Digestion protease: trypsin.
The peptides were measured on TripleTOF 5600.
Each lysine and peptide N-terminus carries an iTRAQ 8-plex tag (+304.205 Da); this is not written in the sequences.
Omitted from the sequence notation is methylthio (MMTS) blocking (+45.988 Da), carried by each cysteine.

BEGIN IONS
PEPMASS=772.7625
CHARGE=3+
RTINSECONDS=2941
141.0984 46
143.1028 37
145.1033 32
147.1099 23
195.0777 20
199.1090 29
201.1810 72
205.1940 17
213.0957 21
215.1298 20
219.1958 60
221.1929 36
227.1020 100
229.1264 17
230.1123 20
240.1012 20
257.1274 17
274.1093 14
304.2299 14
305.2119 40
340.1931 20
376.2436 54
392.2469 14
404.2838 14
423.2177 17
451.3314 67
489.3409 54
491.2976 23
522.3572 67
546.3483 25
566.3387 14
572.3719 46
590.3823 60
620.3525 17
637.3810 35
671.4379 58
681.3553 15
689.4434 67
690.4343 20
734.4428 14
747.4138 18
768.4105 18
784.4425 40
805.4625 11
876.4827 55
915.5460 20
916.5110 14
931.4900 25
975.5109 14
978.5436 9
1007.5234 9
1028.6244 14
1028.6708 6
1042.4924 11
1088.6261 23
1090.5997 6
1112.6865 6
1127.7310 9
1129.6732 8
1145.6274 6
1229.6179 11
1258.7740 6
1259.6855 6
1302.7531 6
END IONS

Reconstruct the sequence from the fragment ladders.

At charge 3+, a precursor m/z of 772.7625 gives a neutral mass of 2315.266 Da.

Starting from water plus a proton (19.018), the y series reads from the C-terminus:
y2 522.3572: +503.3394 = tentatively A + K(+304.21), order unknown
y3 637.3810: +115.0238 = D
y4 784.4425: +147.0615 = F
y5 931.4900: +147.0475 = M(+15.99)
Last y ion to MH+: 1384.78 = an unresolved gap

b series, reading in from the N-terminus, initial value a proton (1.007):
b1 376.2436: +375.2363 = A with the terminal +304.21
b2 489.3409: +113.0973 = L/I
b3 590.3823: +101.0414 = T
b4 689.4434: +99.0611 = V
b6 915.5460: +226.1026 = tentatively E + P, order unknown
b7 1028.6244: +113.0784 = L/I
b8 1129.6732: +101.0488 = T

The complement of y 931.4900 lies 256.12 from b 1129.6732: tentatively Q + Q

What the steps support is ALTV<226.1026>LT<256.12>M[Oxidation]FD<503.3394>; they leave the rest open. L stands for leucine or isoleucine, which have the same mass.

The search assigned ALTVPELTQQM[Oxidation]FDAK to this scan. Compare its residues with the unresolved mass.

226.1026 Da is PE, whose residues add up to 226.095.
256.12 Da is QQ, whose residues add up to 256.117.
503.3394 Da is AK[iTRAQ8plex], whose residues add up to 503.337.
Total: 2315.266 Da calculated, 2315.266 Da from the precursor.

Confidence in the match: 0.99
Interpreted peaks: 522.36 is y2, 637.38 is y3, 784.44 is y4, 931.49 is y5, 376.24 is b1, 489.34 is b2, 590.38 is b3, 689.44 is b4, 915.55 is b6, 1028.62 is b7, 1129.67 is b8, 620.35 is y3-17, 572.37 is b3-18, 671.44 is b4-18, 305.21 is whole tag